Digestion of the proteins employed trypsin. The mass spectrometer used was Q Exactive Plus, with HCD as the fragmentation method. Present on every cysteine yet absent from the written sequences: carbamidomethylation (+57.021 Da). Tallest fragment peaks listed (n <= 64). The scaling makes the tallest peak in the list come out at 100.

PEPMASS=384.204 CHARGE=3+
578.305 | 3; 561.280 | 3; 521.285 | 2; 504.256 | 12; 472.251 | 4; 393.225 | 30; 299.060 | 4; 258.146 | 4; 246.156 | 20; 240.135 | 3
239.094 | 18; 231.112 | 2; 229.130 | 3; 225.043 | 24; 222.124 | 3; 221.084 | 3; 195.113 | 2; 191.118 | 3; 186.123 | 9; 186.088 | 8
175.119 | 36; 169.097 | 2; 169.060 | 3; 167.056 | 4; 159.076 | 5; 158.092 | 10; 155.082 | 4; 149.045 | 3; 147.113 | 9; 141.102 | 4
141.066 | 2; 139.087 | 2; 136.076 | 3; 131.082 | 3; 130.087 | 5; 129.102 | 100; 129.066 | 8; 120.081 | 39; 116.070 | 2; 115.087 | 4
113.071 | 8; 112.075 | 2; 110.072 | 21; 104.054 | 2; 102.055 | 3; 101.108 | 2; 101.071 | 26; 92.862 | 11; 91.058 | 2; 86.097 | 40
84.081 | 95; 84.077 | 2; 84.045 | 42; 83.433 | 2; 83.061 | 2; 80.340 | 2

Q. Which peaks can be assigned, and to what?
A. 175.12 (y(1)), 246.16 (y(2)), 393.23 (y(3)), 521.29 (y(4)), 578.31 (y(5)), 472.25 (b(5)), 158.09 (y(1)-17), 229.13 (y(2)-17), 504.26 (y(4)-17), 561.28 (y(5)-17), 240.14 (b(2)-17), 120.08 (b(2)-18^2+), 101.11 (a(1)), 84.05 (Imm-Q-17), 84.08 (Imm-K-17), 101.07 (Imm-Q)

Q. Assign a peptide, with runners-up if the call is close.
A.
1) KQTGGTGQFAR: very strong

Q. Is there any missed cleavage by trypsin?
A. 1, namely after K1.